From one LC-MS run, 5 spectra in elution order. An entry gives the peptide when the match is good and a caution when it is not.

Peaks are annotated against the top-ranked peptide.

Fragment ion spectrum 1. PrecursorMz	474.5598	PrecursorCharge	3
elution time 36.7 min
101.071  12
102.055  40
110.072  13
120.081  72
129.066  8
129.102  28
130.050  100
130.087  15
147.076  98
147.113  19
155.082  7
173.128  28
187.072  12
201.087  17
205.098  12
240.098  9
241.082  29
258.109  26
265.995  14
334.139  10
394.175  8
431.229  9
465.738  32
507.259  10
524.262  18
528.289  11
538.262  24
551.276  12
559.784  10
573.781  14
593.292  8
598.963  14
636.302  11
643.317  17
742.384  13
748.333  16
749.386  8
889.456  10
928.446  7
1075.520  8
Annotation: 147.076 [y1 +Q] | 528.289 [b4] | 643.317 [b5 +D] | 742.384 [b6 +V] | 889.456 [b7 +F] | 1075.520 [b9 +GE] | 538.262 [b9 2+] | 573.781 [b10 2+ +A] | 129.066 [y1-H2O] | 130.050 [y1-NH3] | 258.109 [y2-H2O] | 187.072 [internal GE] | 201.087 [internal EA] | 205.098 [internal FG] | 334.139 [internal FGE] | 101.071 [Imm-Q] | 102.055 [Imm-E] | 120.081 [Imm-F]
Interpretation: RKQN(+0.98)DVFGEAEQ
Certainty: very likely
Alternatives: RKQ(+0.98)NDVFGEAEQ (long shot)
The site of the modification is ambiguous.
Precursor error: -0.5 ppm; Cleavages seen: 7 of 11; Measured neutral mass: 1420.658 Da

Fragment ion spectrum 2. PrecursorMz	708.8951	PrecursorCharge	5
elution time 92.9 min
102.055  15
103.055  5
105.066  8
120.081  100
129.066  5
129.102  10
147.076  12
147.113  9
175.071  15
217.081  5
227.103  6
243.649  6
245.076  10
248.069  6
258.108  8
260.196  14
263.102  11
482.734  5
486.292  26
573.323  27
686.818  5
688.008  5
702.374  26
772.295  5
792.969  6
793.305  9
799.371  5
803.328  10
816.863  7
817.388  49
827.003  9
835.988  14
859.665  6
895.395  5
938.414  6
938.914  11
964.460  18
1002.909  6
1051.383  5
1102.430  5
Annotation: 147.113 [y1 +K] | 260.196 [y2 +L] | 486.292 [y4 +PE] | 243.649 [y4 2+] | 573.323 [y5 +S] | 817.388 [y7 +DE] | 964.460 [y8 +F] | 482.734 [y8 2+] | 175.071 [b2 +SS] | 792.969 [b20 3+] | 835.988 [b21 3+ +E] | 859.665 [b22 3+ +A] | 129.102 [y1-H2O] | 258.108 [b3-H2O] | 147.076 [a2] | 129.066 [internal AG] | 217.081 [internal ES] | 227.103 [internal PE] | 245.076 [internal DE] | 263.102 [internal FD] | 102.055 [Imm-E] | 120.081 [Imm-F] | 793.305 [b20 3+ iso1]
Interpretation: SSTSIDEDAGRRHS(+79.97)WHDEDDEAFDESPELK
Certainty: long shot
Alternatives: SSTS(+79.97)IDEDAGRRHSWHDEDDEAFDESPELK (long shot); SST(+79.97)SIDEDAGRRHSWHDEDDEAFDESPELK (long shot)
The site of the modification is ambiguous.
Measured neutral mass: 3539.439 Da

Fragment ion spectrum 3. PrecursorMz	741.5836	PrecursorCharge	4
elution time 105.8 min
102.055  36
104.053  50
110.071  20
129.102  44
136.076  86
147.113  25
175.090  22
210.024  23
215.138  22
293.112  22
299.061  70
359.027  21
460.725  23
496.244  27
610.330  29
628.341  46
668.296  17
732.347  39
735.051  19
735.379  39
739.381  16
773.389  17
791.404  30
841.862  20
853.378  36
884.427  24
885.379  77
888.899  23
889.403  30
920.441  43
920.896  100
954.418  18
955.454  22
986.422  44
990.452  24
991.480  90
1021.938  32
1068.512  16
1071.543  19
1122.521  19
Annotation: 147.113 [y1 +K] | 739.381 [y5] | 1068.512 [y8 +AEE] | 841.862 [y13 2+] | 885.379 [y14 2+ +S] | 920.896 [y15 2+ +A] | 986.422 [y16 2+ +M] | 1021.938 [y17 2+ +A] | 628.341 [b5] | 791.404 [b6 +Y] | 920.441 [b7 +E] | 460.725 [b7 2+] | 991.480 [b8 +A] | 496.244 [b8 2+] | 1122.521 [b9 +M] | 129.102 [y1-H2O] | 853.378 [y14-CH4SO 2+] | 888.899 [y15-CH4SO 2+] | 954.418 [y16-CH4SO 2+] | 610.330 [b5-H2O] | 773.389 [b6-H2O] | 102.055 [a1] | 215.138 [a2] | 293.112 [internal YE] | 104.053 [Imm-M] | 110.071 [Imm-H] | 136.076 [Imm-Y] | 889.403 [y15-CH4SO 2+ iso1]
Interpretation: EIRTQYEAMASSNM(+15.99)HEAEEWYRSK at M+1
Certainty: very likely
Cleavages seen: 10 of 23; Measured neutral mass: 2962.305 Da (M+1 peak)

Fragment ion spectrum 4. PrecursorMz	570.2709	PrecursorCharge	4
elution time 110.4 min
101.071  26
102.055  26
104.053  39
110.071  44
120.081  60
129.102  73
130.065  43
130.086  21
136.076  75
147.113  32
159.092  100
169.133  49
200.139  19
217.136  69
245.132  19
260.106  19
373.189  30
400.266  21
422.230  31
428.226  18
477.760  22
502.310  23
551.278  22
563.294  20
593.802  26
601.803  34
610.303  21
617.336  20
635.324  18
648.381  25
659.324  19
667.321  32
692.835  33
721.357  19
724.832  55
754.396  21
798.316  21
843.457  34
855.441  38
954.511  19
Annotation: 147.113 [y1 +K] | 502.310 [y4 +QAR] | 617.336 [y5 +D] | 754.396 [y6 +H] | 855.441 [y7 +T] | 428.226 [y7 2+] | 954.511 [y8 +V] | 477.760 [y8 2+] | 551.278 [y9 2+ +M(+15.99)] | 601.803 [y10 2+ +T] | 667.321 [y11 2+ +M] | 724.832 [y12 2+ +D] | 245.132 [b2 +IM] | 373.189 [b3 +Q] | 129.102 [y1-H2O] | 130.086 [y1-NH3] | 635.324 [y11-CH4SO 2+] | 692.835 [y12-CH4SO 2+] | 217.136 [a2] | 260.106 [internal MQ] | 101.071 [Imm-Q] | 104.053 [Imm-M] | 110.071 [Imm-H] | 159.092 [Imm-W]
Interpretation: IMQVNGWDMTM(+15.99)VTHDQARK at M+1
Certainty: very likely
Alternatives: IMQVNGWDM(+15.99)TMVTHDQARK at M+1 (long shot)
The site of the modification is ambiguous.
Cleavages seen: 12 of 18; Measured neutral mass: 2277.054 Da (M+1 peak)

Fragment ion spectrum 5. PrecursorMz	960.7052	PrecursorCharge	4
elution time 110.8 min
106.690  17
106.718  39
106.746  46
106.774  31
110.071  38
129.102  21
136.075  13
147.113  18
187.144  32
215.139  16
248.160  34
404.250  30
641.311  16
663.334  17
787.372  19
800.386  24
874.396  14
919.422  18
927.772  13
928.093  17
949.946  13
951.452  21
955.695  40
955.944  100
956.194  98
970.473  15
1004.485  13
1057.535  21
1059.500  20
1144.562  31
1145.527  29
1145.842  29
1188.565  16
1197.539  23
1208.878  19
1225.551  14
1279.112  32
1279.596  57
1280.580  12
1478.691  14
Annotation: 147.113 [y1 +K] | 248.160 [y2 +T] | 404.250 [y4 +GV] | 663.334 [y7 +SGD] | 800.386 [y8 +H] | 1057.535 [y11 +SGL] | 1144.562 [y12 +S] | 641.311 [y13 2+ +H] | 787.372 [y22 3+] | 215.139 [b2 +TL] | 1478.691 [b13] | 1279.112 [b22 2+] | 927.772 [b24 3+ +HS] | 1145.527 [b31 3+] | 1197.539 [b33 3+ +GV] | 129.102 [y1-H2O] | 1279.596 [y24-H2O 2+] | 1188.565 [b21-H2O 2+] | 187.144 [a2] | 955.695 [prec-H2O 4+] | 955.944 [prec-NH3 4+] | 110.071 [Imm-H] | 136.075 [Imm-Y] | 956.194 [prec-NH3 4+ iso1]
Interpretation: TLAMTMQRLESSEQRVPC(+57.02)STSYHSSGLHSGDGVTK at M+2
Certainty: very likely
Cleavages seen: 10 of 34; Measured neutral mass: 3838.792 Da (M+2 peak)

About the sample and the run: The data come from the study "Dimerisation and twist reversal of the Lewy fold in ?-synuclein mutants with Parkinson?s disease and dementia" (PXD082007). The sample derives from Homo sapiens. Sample conditions: material: brain; extract: sarkosyl-insoluble fraction; clinical group: Parkinson's disease; method: label-free LC-MS/MS, Q Exactive Plus. The protease used was trypsin. Fragmented using HCD.